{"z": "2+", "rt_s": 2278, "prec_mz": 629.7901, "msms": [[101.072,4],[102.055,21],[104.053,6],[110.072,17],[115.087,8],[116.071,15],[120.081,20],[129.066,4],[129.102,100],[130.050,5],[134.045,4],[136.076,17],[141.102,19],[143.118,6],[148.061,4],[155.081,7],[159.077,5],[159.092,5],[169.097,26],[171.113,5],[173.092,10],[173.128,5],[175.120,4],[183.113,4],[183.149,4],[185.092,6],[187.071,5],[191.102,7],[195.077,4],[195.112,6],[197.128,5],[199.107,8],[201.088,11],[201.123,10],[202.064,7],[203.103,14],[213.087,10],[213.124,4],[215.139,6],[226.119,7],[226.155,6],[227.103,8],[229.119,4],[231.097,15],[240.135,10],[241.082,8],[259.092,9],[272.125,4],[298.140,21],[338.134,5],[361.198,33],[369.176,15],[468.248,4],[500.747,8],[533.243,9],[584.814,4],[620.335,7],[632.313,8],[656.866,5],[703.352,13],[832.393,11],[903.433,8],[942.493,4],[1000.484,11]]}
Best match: EEPAEAVGDWR (very strong, 99%)
Chemical formula: C54H79N15O20
Calculated monoisotopic mass: 1257.5626 Da
Precursor error: +2.4 ppm
Intensity explained: 32%
Backbone bonds with an ion: 8 of 10
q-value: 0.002
Source protein: Troponin I (B9VJM2)
Location: 145-155
Residues whose order the peaks leave open: G8-D9
Labelled peaks:
361.198 y(2)
102.055 a(1)
298.140 int. EPA
369.176 int. PAEA
231.097 a(2)
703.352 y(6)
1000.484 y(9)
832.393 y(7)
533.243 y(4)
259.092 b(2)
903.433 y(8)
500.747 y(9)(2+)
632.313 y(5)
241.082 b(2)-H2O
159.092 immonium W
338.134 b(3)-H2O
175.120 y(1)
272.125 int. AEA
468.248 int. PAEAV

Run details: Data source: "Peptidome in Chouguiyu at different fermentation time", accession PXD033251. The sample derives from Siniperca chuatsi. Experimental condition: material: fermented fish (Chouguiyu); treatment: spontaneous fermentation; time: 8 days fermentation; extract: peptide extract (0.01 M HCl, ethanol deproteinised). Keep in mind that nobody digested this sample with a protease before measuring it. Peptides were fragmented with HCD and the spectra were recorded on Q Exactive HF.